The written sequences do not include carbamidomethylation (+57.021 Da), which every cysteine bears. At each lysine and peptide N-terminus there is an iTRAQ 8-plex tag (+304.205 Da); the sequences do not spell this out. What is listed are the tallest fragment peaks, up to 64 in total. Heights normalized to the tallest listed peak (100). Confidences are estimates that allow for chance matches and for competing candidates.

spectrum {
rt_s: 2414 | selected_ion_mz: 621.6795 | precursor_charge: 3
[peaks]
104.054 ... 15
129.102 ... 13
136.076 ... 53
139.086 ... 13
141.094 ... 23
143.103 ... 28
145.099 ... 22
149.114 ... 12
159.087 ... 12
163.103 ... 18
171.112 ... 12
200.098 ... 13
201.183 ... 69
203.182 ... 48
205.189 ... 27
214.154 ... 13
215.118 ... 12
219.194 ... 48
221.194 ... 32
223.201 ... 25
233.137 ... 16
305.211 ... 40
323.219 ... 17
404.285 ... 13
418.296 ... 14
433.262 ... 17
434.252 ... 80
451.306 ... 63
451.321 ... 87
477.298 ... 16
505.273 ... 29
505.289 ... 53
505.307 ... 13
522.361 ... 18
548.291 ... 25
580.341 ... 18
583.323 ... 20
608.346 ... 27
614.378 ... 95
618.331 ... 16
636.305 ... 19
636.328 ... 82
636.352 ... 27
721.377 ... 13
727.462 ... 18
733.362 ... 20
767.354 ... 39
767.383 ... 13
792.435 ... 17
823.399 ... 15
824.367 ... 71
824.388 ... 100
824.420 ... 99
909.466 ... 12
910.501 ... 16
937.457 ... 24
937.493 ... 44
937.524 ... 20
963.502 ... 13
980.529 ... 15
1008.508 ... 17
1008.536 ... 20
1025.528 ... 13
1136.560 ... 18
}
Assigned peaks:
* 104.054 = imm. M
* 136.076 = imm. Y
* 305.211 = whole tag
* 434.252 = b1
* 477.298 = a2
* 505.289 = b2
* 614.378 = y2
* 636.328 = b3
* 727.462 = y3
* 824.388 = b5
* 1008.508 = b7
* 1136.560 = b8
Candidates, best first:
1. EAMMGLAQIYK [0.75]
2. EAMMGLAQLYK [0.25]
These differ only by I and L, which have the same mass.

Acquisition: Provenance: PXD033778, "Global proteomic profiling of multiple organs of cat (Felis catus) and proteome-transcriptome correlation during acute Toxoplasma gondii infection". The sample was obtained from Felis catus. Conditions of this sample: time: 7 days post-infection. Cleavage enzyme: trypsin. The spectra were recorded on TripleTOF 5600.